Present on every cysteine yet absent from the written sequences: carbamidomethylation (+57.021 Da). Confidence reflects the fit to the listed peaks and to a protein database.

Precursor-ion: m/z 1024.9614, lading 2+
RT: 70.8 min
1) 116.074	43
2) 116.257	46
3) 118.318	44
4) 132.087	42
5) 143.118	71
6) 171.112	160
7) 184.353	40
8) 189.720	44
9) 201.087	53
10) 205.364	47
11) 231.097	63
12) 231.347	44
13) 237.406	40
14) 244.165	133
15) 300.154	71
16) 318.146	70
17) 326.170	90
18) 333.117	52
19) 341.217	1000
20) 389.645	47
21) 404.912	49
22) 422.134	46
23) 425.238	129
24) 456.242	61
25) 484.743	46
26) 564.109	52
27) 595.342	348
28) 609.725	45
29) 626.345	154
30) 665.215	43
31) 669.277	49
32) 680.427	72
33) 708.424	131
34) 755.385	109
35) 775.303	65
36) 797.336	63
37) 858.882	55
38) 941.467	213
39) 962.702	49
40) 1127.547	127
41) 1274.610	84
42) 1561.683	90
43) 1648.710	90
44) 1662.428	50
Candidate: VAETSDGDFWWEGLDPPK
Conf.: 0.99
Mods: none | Formula: C94H129N21O31 | Mass error: -3.9 ppm | Source protein: phosphoenolpyruvate carboxykinase (GTP) (LOC116303070, A0A6P8IMW7) | Residues: 383-400 | Stretches of unproven order: V1-A2, D6-D8, G13-L14, P17-K18
Labelled peaks:
1) 116.074	43 ?
2) 116.257	46 ?
3) 118.318	44 ?
4) 132.087	42 ?
5) 143.118	71 a2
6) 171.112	160 b2
7) 184.353	40 ?
8) 189.720	44 ?
9) 201.087	53 int AE
10) 205.364	47 ?
11) 231.097	63 int ET
12) 231.347	44 ?
13) 237.406	40 ?
14) 244.165	133 y2
15) 300.154	71 b3
16) 318.146	70 ?
17) 326.170	90 int LDP
18) 333.117	52 ?
19) 341.217	1000 y3
20) 389.645	47 ?
21) 404.912	49 ?
22) 422.134	46 ?
23) 425.238	129 ?
24) 456.242	61 y4
25) 484.743	46 ?
26) 564.109	52 ?
27) 595.342	348 ?
28) 609.725	45 ?
29) 626.345	154 y6
30) 665.215	43 ?
31) 669.277	49 ?
32) 680.427	72 ?
33) 708.424	131 ?
34) 755.385	109 y7
35) 775.303	65 b8
36) 797.336	63 ?
37) 858.882	55 ?
38) 941.467	213 y8
39) 962.702	49 ?
40) 1127.547	127 y9
41) 1274.610	84 y10
42) 1561.683	90 y13
43) 1648.710	90 y14
44) 1662.428	50 ?

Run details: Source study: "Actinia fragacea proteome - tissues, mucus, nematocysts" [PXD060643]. The origin of the sample is Actinia fragacea. Sample details: extract: SDT buffer protein extract, trypsin digest. Peptides were generated by digestion with trypsin. Precursors were fragmented using HCD; instrument: Q Exactive HF.